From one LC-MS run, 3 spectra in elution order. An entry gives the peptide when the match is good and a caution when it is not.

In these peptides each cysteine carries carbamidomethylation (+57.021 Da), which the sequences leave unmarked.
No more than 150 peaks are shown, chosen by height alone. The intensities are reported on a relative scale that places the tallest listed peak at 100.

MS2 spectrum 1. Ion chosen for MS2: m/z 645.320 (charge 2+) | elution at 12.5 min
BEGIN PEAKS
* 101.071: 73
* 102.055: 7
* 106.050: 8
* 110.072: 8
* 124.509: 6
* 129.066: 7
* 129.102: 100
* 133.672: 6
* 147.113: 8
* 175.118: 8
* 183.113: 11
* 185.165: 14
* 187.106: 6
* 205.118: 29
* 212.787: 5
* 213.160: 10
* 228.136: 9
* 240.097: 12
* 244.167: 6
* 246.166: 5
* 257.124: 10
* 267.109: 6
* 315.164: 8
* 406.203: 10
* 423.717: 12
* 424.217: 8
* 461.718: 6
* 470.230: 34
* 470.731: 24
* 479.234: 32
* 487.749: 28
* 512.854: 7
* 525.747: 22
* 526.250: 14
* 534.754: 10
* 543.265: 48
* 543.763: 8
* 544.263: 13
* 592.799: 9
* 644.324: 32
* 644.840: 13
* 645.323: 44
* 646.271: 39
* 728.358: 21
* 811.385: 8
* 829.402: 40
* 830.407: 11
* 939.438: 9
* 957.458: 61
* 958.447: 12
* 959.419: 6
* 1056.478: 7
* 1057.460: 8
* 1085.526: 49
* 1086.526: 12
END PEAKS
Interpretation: none found
Observed mass: 1288.625 Da

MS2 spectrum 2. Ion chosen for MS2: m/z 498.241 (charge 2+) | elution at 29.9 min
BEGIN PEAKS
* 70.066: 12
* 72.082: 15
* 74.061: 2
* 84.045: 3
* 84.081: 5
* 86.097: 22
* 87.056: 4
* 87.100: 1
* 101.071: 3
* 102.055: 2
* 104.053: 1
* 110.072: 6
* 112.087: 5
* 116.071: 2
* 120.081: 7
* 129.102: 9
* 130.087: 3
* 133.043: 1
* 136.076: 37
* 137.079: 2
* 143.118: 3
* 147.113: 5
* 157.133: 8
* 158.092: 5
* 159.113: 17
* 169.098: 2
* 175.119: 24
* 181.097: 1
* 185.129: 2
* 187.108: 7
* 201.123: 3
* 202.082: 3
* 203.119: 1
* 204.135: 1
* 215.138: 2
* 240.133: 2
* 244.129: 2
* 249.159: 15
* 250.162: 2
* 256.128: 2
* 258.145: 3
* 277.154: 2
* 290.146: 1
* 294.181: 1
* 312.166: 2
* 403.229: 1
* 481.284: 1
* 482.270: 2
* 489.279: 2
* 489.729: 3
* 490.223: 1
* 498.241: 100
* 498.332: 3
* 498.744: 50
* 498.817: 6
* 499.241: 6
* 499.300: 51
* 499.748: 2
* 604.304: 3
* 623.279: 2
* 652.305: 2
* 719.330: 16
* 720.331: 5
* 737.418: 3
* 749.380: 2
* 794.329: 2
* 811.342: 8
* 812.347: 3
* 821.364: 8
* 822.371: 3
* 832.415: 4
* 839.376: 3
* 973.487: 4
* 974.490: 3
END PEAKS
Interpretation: YLDDQSVR (confidence 60%)
Observed mass: 994.467 Da
Peak annotations: 175.119 [y1], 489.279 [y4], 604.304 [y5], 719.330 [y6], 832.415 [y7], 277.154 [b2], 821.364 [b7], 158.092 [y1-NH3], 249.159 [a2], 489.729 [precursor-NH3^2+], 498.241 [precursor^2+], 159.113 [int(SV-CO)], 169.098 [int(SV-H2O)], 187.108 [int(SV)], 72.082 [imm. V], 84.045 [imm. Q-NH3], 86.097 [imm. L/I], 101.071 [imm. Q], 112.087 [imm. R-NH3], 136.076 [imm. Y], 87.100 [imm. L/I isotope], 137.079 [imm. Y isotope], 250.162 [a2 isotope], 498.744 [precursor^2+ isotope], 720.331 [y6 isotope], 822.371 [b7 isotope]

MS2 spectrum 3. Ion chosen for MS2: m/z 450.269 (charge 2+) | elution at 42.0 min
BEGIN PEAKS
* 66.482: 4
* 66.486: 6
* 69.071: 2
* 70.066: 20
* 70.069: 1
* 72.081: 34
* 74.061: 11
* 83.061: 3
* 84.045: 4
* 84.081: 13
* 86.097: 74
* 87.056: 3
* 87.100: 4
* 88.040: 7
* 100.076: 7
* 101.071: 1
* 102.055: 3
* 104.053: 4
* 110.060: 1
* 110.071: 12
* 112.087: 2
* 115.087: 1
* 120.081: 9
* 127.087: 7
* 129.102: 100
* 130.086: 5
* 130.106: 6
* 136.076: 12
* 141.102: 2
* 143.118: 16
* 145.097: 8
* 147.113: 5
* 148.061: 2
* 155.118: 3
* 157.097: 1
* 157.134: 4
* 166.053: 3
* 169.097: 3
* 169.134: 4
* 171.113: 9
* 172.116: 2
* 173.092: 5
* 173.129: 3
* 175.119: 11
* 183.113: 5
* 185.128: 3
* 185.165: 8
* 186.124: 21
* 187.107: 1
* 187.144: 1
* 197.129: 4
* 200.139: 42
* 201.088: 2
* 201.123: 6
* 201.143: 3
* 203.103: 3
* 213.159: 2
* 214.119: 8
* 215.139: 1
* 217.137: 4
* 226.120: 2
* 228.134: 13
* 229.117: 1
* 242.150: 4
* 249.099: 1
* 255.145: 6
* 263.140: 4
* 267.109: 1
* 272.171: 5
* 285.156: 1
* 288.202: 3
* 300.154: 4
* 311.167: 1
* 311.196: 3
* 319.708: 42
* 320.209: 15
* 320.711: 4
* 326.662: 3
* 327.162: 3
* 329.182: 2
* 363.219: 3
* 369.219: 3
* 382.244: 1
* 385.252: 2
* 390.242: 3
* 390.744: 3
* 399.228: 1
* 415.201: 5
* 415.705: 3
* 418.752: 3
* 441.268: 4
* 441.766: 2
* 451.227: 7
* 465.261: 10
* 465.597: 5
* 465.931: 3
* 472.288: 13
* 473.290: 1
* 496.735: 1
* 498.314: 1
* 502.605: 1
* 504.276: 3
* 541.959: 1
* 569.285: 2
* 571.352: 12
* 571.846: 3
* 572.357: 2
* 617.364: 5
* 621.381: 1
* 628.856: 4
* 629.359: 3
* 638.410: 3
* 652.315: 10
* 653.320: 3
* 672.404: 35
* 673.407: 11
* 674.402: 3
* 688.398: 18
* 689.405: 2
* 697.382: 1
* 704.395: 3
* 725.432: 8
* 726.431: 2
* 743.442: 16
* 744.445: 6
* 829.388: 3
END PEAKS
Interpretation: NLSLSIPR (confidence 55%)
Observed mass: 898.523 Da
Peak annotations: 175.119 [y1], 272.171 [y2], 385.252 [y3], 472.288 [y4], 672.404 [y6], 228.134 [b2], 255.145 [y2-NH3], 87.056 [a1], 200.139 [a2], 441.268 [precursor-H2O^2+], 70.066 [imm. P], 86.097 [imm. L/I], 112.087 [imm. R-NH3], 87.100 [imm. L/I isotope], 201.143 [a2 isotope], 441.766 [precursor-H2O^2+ isotope], 473.290 [y4 isotope], 673.407 [y6 isotope]

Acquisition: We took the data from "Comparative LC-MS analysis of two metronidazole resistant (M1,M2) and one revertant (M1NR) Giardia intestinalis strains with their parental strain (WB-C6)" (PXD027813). Sample source (organism): Giardia lamblia ATCC 50803. Experimental condition: material: trophozoite cells; medium: TYI-S-33; strain: WB-C6; genotype: parental, metronidazole sensitive. Digestion of the proteins employed trypsin. Spectra from Q Exactive Plus, fragmentation method HCD.